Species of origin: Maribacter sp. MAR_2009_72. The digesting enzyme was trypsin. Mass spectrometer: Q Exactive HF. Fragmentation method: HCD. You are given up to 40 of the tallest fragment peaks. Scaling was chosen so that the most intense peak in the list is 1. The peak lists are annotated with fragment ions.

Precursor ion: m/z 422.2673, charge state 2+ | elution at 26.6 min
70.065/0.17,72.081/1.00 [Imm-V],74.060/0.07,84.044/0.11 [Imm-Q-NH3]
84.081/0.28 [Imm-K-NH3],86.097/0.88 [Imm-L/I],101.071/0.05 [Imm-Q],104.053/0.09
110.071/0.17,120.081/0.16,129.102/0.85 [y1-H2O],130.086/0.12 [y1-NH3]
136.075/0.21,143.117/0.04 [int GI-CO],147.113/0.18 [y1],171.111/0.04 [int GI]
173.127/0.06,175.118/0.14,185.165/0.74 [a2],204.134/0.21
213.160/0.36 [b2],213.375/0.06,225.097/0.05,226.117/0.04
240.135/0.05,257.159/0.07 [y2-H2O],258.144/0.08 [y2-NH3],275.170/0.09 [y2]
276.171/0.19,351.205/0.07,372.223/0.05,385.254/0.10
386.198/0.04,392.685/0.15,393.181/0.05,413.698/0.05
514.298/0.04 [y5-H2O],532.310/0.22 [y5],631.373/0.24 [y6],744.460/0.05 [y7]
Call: VLVSGIQK
Probability correct: 0.99
Mods: none; Theoretical neutral mass: 842.5226 Da; Precursor mass error: -3.0 ppm; Bonds covered: 5 of 7; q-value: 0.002; Measured neutral mass: 842.520 Da; Residues the ladder does not order: S4-I6